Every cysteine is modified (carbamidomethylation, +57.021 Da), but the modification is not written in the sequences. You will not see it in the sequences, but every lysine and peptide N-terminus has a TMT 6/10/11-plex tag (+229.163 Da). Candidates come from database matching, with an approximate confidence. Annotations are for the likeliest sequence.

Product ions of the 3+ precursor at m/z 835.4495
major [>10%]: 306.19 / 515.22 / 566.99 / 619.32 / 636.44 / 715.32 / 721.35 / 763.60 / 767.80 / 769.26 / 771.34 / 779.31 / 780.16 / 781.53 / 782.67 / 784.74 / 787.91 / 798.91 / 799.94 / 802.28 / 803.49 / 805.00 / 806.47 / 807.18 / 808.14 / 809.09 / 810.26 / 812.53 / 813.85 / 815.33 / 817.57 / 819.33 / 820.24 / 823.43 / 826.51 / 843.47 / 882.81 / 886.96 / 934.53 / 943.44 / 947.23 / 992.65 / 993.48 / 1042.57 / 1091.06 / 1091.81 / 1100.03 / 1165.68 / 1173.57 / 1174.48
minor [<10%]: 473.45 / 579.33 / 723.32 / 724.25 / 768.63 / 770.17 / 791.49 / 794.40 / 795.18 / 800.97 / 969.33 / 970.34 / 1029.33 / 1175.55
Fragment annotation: 306.19 = y2 +MR; 619.32 = y5 +VVD; 819.33 = y7 +SI; 947.23 = y8 +Q; 1029.33 = b6; 515.22 = b6++; 579.33 = b7++ +Q; 636.44 = b8++ +N; 779.31 = b11++ +GTQ; 843.47 = b12++ +Q; 943.44 = b14++ +SI; 1042.57 = b16++ +VV; 1100.03 = b17++ +D; 1165.68 = b18++ +M; 820.24 = y7 M+1
Shortlist:
#1 KAGGQEQNGTQQSIVVDMR (prob. 99%)
Molecular formula: C98[13C]8H180N30[15N]2O35S
Calculated monoisotopic mass: 2503.3219 Da
Mass error: +1.9 ppm
Explained intensity: 28%
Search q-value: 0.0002
Source protein: DNA repair endonuclease XPF (ERCC4, Q92889)
Residues: 671-689
Taxon: Homo sapiens
Stretches of unproven order: K1-E6, G9-Q11, S13-I14

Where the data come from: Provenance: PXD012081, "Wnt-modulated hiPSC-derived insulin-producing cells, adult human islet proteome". The sample comes from Homo sapiens. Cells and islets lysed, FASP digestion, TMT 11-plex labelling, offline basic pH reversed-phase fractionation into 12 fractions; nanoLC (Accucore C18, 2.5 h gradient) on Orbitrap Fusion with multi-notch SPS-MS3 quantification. Recorded for this sample: run type: fraction series; material: hiPSC-derived pancreatic endocrine cells and adult pancreatic islets (mixed in TMT pool); extract: basic pH reversed-phase peptide fraction. Digested with trypsin. Instrument: Orbitrap Fusion; fragmentation: CID. Fragment m/z values are accurate only to about 0.5.